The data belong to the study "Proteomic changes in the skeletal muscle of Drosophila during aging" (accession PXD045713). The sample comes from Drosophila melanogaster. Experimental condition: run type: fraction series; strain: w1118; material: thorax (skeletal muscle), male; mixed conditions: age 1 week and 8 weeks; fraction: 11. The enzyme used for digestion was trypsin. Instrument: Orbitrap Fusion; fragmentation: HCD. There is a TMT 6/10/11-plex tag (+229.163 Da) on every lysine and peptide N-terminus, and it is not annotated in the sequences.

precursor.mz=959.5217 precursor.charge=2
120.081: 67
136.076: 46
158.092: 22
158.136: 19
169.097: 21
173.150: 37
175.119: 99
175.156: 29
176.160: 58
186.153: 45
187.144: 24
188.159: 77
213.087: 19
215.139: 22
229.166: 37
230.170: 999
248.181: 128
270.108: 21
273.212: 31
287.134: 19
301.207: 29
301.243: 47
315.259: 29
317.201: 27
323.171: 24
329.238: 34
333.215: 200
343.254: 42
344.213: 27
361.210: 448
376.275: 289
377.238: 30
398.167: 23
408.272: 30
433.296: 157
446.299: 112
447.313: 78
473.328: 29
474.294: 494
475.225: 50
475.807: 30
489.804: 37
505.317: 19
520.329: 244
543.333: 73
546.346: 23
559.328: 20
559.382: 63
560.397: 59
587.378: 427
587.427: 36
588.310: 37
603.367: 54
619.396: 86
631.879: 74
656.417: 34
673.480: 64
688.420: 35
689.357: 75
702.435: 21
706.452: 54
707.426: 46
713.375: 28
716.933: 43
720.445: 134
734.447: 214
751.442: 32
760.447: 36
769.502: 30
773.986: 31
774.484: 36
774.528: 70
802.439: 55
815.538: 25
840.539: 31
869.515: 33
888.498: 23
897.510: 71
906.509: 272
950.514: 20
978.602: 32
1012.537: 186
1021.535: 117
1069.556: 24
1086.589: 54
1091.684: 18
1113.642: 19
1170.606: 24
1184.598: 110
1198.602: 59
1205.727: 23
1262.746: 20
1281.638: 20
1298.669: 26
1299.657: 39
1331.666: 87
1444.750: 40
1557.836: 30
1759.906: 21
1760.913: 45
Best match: MLLFYDGETVSGK (0.99)
Modified residues: only the fixed ones
Measured neutral mass: 1917.029 Da
Labelled peaks:
m/z 376.28: y1
m/z 433.30: y2
m/z 520.33: y3
m/z 619.40: y4
m/z 720.45: y5
m/z 906.51: y7
m/z 1021.54: y8
m/z 1184.60: y9
m/z 1331.67: y10
m/z 1444.75: y11
m/z 1557.84: y12
m/z 361.21: b1
m/z 474.29: b2
m/z 587.38: b3
m/z 734.45: b4
m/z 897.51: b5
m/z 1012.54: b6
m/z 1069.56: b7
m/z 1198.60: b8
m/z 1299.66: b9
m/z 702.44: y5-H2O
m/z 888.50: y7-H2O
m/z 1281.64: b9-H2O
m/z 333.22: a1
m/z 446.30: a2
m/z 559.38: a3
m/z 706.45: a4
m/z 869.52: a5
m/z 1170.61: a8
m/z 950.51: prec-H2O++
m/z 120.08: immonium F
m/z 136.08: immonium Y
m/z 230.17: intact tag